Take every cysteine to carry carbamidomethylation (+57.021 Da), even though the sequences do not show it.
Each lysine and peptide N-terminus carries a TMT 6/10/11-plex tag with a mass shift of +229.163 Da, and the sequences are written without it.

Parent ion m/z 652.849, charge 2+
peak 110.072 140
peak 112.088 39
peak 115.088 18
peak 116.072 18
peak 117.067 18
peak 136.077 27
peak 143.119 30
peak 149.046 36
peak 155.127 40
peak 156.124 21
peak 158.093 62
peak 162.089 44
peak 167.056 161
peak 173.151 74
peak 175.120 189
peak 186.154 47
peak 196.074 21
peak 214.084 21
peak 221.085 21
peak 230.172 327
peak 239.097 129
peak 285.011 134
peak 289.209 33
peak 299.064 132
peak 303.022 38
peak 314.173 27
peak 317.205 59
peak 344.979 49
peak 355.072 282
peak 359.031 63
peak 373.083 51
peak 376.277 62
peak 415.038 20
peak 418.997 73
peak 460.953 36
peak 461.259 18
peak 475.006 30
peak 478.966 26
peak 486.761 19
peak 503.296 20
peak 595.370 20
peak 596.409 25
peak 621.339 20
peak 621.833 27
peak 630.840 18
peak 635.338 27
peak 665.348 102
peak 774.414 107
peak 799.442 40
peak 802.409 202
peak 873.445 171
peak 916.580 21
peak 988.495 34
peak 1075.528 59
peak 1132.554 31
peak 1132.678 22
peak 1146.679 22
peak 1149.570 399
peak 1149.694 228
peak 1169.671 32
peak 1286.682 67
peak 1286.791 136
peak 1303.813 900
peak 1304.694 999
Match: SGSFGHAVGTR
Estimated confidence: confident
Molecular formula: C53[13C]4H90N17[15N]O17 | Monoisotopic mass: 1303.6836 Da | Bond coverage: 7 of 10 | Source protein: Response regulator (H16_A3117, Q0K729) | Location: 212-222 | Residues whose order the peaks leave open: G2-S3, F4-G5, G9-T10
Interpreted peaks: y1 175.120; y5 503.296; y10 988.495; b1 317.205; b3 461.259; b5 665.348; b6 802.409; b7 873.445; b8++ 486.761; y1-NH3 158.093; a1 289.209; a6 774.414; prec 1304.694; H immonium 110.072; R-NH3 immonium 112.088; cleaved tag 230.172

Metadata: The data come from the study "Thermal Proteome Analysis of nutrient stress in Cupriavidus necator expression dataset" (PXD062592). The sample was obtained from Cupriavidus necator H16. Sample conditions: strain: H16; material: cells. For digestion, trypsin was used. Source instrument: Q Exactive. Charge deconvolution was applied to those fragments whose charge was readable.